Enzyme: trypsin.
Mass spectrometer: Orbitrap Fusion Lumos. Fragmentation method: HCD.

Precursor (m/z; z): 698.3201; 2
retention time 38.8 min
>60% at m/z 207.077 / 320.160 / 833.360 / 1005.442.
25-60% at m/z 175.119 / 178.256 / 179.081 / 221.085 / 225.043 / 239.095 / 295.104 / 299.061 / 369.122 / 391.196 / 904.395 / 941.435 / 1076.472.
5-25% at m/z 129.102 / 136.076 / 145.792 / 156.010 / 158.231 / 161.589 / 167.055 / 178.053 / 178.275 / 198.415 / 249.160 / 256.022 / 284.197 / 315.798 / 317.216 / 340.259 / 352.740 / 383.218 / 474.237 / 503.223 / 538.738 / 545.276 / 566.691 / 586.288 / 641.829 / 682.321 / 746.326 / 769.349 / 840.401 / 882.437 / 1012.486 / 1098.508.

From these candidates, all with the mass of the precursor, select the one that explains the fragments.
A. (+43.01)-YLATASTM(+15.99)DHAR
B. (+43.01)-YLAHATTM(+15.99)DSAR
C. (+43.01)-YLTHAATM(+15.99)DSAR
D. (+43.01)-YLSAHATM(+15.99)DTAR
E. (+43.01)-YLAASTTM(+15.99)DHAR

(A)

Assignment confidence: 0.90
Fragment matches: 136.076 [immonium Y], 175.119 [y1], 179.081 [a1], 207.077 [b1], 320.160 [b2], 383.218 [y3], 391.196 [b3], 474.237 [b4-H2O], 503.223 [y9²⁺], 538.738 [y10²⁺], 545.276 [b5-H2O], 586.288 [y11-H2O²⁺], 682.321 [y6-CH4SO], 746.326 [y6], 833.360 [y7], 904.395 [y8], 1005.442 [y9], 1012.486 [y10-CH4SO], 1076.472 [y10]